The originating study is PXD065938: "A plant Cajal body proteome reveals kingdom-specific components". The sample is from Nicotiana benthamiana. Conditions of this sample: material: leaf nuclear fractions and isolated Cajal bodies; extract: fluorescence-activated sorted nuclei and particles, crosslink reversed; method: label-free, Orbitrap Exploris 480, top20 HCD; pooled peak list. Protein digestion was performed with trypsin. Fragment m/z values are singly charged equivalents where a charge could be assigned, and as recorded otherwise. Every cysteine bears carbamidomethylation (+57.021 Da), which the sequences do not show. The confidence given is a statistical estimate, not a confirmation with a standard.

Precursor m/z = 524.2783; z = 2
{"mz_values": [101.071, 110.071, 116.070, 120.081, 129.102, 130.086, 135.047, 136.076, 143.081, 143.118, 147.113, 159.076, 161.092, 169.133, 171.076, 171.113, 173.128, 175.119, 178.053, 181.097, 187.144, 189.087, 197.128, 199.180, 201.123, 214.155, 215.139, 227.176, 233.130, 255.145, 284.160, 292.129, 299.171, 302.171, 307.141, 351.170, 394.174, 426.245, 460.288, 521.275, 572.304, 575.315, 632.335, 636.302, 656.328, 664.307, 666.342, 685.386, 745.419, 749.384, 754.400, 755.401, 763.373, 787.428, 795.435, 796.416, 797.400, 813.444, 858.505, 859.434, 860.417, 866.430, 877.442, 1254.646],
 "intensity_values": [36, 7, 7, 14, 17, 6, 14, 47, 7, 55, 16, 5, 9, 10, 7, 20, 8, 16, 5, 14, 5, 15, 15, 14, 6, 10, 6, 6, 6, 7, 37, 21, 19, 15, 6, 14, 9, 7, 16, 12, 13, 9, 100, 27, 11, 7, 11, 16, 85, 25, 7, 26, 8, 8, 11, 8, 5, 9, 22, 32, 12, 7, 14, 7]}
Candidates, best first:
* GIQIDGLGM(+15.99)K | high
Modified residues: oxidation on M9; Monoisotopic mass: 1046.5430 Da; Intensity explained: 33%; Bond coverage: 6 of 9; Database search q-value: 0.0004; Precursor neutral mass: 1046.542 Da; Stretches of unproven order: G1-I2, G6-L7, G8-M9
Labelled peaks: {"101.071": "imm Q", "129.102": "y1-H2O", "130.086": "y1-NH3", "143.118": "a2", "147.113": "y1", "171.113": "b2", "299.171": "b3", "351.170": "y3", "521.275": "y5", "572.304": "y6-CH4SO", "636.302": "y6", "685.386": "y7-CH4SO", "749.384": "y7", "813.444": "y8-CH4SO", "859.434": "y8-H2O", "860.417": "y8-NH3", "877.442": "y8"}